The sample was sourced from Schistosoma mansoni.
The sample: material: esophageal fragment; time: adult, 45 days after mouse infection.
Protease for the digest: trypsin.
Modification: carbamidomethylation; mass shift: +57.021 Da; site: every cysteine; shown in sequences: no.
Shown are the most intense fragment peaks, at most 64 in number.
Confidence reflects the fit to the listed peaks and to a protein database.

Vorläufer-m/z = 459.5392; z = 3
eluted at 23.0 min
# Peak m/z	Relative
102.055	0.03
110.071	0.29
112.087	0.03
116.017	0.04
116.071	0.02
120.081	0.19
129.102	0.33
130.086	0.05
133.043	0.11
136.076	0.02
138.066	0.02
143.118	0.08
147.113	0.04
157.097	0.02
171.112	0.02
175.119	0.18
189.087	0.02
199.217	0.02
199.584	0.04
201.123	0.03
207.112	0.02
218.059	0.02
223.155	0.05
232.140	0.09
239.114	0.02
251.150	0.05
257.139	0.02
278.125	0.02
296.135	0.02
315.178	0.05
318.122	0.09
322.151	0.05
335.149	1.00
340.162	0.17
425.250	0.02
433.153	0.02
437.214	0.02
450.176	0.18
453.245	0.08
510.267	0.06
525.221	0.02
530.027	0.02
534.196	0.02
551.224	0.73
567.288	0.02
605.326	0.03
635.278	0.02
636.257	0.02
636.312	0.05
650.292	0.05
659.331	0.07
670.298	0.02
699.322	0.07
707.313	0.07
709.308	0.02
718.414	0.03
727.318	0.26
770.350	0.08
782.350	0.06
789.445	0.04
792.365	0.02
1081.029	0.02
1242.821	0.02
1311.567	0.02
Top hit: TTHIGCGVTDCR
Probability correct: 0.99
Runners-up: none found
PTMs: only the fixed ones
Elemental formula: C53H89N19O20S2
Monoisotopic mass: 1375.5973 Da
Precursor mass error: -1.1 ppm
Share of listed intensity explained: 77%
Bond coverage: 9 of 11
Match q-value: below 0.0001
Species: Schistosoma mansoni
Marked peaks: 175.119 is y1+ | 335.149 is y2+ | 450.176 is y3+ | 551.224 is y4+ | 650.292 is y5+ | 707.313 is y6+ | 340.162 is b3+ | 453.245 is b4+ | 510.267 is b5+ | 670.298 is b6+ | 727.318 is b7+ | 318.122 is y2-NH3+ | 433.153 is y3-NH3+ | 534.196 is y4-NH3+ | 322.151 is b3-H2O+ | 709.308 is b7-H2O+ | 425.250 is a4+ | 699.322 is a7+ | 129.102 is internal GV-CO | 143.118 is internal IG-CO | 157.097 is internal GV | 171.112 is internal IG | 201.123 is internal VT | 218.059 is internal GC | 223.155 is internal HI-CO | 239.114 is internal TH | 251.150 is internal HI | 110.071 is imm H | 112.087 is imm R-NH3 | 133.043 is imm C(cam)